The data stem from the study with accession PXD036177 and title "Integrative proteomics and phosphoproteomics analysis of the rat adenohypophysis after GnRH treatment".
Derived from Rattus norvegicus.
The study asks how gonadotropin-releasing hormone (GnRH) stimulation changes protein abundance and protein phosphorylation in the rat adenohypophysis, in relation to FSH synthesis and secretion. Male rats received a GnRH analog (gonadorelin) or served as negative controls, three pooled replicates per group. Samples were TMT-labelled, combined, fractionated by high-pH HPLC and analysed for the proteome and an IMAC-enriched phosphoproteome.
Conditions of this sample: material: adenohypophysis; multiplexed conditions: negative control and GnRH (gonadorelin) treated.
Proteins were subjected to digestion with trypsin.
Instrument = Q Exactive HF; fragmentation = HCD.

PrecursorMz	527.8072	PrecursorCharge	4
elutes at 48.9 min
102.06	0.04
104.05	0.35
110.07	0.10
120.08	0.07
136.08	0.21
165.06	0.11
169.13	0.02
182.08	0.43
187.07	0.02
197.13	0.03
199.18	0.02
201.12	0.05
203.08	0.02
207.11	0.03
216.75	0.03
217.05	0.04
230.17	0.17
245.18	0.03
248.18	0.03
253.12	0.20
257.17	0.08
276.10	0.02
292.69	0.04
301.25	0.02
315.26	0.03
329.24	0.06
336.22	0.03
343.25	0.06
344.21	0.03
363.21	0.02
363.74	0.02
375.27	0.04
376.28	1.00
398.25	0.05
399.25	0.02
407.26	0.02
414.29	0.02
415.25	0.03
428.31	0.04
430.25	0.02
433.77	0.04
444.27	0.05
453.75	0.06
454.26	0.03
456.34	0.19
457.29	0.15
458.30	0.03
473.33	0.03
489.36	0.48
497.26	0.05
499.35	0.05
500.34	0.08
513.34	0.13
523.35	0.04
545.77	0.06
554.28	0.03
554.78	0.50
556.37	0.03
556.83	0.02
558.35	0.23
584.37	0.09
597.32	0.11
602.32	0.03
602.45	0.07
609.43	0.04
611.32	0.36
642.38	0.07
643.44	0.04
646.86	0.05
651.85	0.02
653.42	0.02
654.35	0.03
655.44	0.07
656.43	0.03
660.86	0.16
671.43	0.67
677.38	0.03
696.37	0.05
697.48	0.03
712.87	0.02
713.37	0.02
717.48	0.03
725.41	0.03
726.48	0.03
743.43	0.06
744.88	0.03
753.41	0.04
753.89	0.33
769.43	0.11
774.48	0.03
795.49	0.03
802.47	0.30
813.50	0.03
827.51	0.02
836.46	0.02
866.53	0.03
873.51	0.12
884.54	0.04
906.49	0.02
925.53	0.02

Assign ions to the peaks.
376.28 [y(1) +K[TMT6plex]]; 489.36 [y(2) +L]; 245.18 [y(2)(2+)]; 602.45 [y(3) +L]; 717.48 [y(4) +D]; 558.35 [y(8)(2+)]; 444.27 [b(2) +[TMT6plex]-DV]; 769.43 [b(5) +PID]; 906.49 [b(6) +H]; 453.75 [b(6)(2+)]; 497.26 [b(7)(2+) +S]; 554.78 [b(8)(2+) +D]; 611.32 [b(9)(2+) +L]; 660.86 [b(10)(2+) +V]; 696.37 [b(11)(2+) +A]; 753.89 [b(12)(2+) +D]; 873.51 [y(14)-H2O(2+)]; 545.77 [b(8)-H2O(2+)]; 602.32 [b(9)-H2O(2+)]; 651.85 [b(10)-H2O(2+)]; 744.88 [b(12)-H2O(2+)]; 169.13 [internal-VP-CO]; 187.07 [internal-AD]; 197.13 [internal-VP]; 110.07 [Imm-H]; 230.17 [whole tag]

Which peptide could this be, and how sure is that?
[TMT6plex]-DVPIDHSDLVADLLK[TMT6plex] - 99%